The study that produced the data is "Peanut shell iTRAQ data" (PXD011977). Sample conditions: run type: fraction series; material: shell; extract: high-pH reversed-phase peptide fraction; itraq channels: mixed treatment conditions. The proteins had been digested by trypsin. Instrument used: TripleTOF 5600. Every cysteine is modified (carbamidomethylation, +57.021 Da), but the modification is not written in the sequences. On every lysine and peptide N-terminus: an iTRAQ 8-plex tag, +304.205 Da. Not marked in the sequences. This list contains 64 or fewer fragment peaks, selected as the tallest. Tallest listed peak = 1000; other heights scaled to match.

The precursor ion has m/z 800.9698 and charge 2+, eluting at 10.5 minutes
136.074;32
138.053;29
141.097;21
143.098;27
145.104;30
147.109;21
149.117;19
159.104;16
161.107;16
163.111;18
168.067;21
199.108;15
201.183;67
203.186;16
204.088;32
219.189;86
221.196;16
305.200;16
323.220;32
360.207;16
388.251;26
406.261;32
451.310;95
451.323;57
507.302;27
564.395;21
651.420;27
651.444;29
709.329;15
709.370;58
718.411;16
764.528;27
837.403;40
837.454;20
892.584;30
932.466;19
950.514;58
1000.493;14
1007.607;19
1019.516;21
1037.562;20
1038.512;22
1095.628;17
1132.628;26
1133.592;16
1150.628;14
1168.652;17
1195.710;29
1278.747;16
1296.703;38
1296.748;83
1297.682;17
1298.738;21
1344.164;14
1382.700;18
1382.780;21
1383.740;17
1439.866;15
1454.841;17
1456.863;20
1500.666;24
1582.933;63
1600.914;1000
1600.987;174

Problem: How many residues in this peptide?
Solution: It has 9 residues.

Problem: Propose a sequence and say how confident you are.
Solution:
* TTSDQISIK [99%]

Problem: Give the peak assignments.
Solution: b1 at 406.261, y1 at 451.323, b2 at 507.302, y2 at 564.395, y3 at 651.444, b4 at 709.370, y4 at 764.528, y5 at 892.584, b6 at 950.514, y6 at 1007.607, b7-H2O at 1019.516, b7 at 1037.562, b8-H2O at 1132.628, b8-NH3 at 1133.592, b8 at 1150.628

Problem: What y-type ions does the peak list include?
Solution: y1, y2, y3, y4, y5 and y6.